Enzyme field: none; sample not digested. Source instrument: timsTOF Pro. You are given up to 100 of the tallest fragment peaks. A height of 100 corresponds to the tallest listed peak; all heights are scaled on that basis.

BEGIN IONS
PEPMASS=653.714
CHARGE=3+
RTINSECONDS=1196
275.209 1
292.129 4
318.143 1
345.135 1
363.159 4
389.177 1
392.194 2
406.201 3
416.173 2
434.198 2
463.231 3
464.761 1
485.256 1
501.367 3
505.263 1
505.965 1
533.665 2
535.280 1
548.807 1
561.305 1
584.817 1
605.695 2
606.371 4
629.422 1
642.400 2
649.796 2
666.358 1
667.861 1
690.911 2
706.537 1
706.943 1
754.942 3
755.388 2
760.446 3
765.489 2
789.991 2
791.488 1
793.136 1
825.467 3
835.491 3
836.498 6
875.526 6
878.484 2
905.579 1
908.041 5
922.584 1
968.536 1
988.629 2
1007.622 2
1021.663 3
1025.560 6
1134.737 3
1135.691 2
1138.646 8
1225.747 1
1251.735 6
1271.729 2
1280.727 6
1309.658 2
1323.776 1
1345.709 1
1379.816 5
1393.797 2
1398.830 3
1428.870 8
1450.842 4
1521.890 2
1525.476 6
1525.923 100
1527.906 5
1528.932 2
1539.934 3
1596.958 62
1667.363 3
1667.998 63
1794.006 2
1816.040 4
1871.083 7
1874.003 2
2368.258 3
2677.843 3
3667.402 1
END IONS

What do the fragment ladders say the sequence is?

The neutral mass of the precursor (m/z 653.714, 3+) is 1958.120 Da.

Start at 19.018 (water plus a proton) and follow the y series from the C-terminus:
y2 275.209: +256.191 = a mass that would fit K + K
y4 501.367: +226.158 = a mass that would fit L/I + L/I
y5 629.422: +128.055 = Q
y7 922.584: +293.162 = a mass that would fit H + R
y8 1021.663: +99.079 = V
y9 1134.737: +113.074 = L/I
y11 1428.870: +294.133 = a mass that would fit F + F
y12 1525.923: +97.053 = P
y13 1596.958: +71.035 = A
y14 1667.998: +71.040 = A
Final y -> MH+: 291.13 = a mass that would fit Q + Y

b ladder from the N-terminus, baseline proton = 1.007:
b(n) 292.129: +291.122 = a mass that would fit Q + Y
b(n) 363.159: +71.030 = A
b(n) 434.198: +71.039 = A

So far the sequence reads <gap 291.122>AAP<gap 294.133>LV<gap 293.162>Q<gap 226.158><gap 256.191>, with masses in place of the unread parts. Leu and Ile weigh the same, so both are written L.

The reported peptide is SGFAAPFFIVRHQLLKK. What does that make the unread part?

291.122: SGF, 291.122 by calculation
294.133: FF, 294.137 by calculation
293.162: RH, 293.160 by calculation
226.158: LL, 226.168 by calculation
256.191: KK, 256.190 by calculation
The whole peptide comes to 1958.125 Da, against 1958.120 measured.

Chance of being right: 0.99
Identified fragments:
y2: 275.21
y4: 501.37
y5: 629.42
y7: 922.58
y8: 1021.66
y9: 1134.74
y11: 1428.87
y12: 1525.92
y13: 1596.96
y14: 1668.00
y15²⁺: 908.04
y15³⁺: 605.70
b3: 292.13
b4: 363.16
b5: 434.20
y7-NH3: 905.58
y12-NH3²⁺: 754.94
PFF internal: 392.19
APFF internal: 463.23
PFFIVR internal: 760.45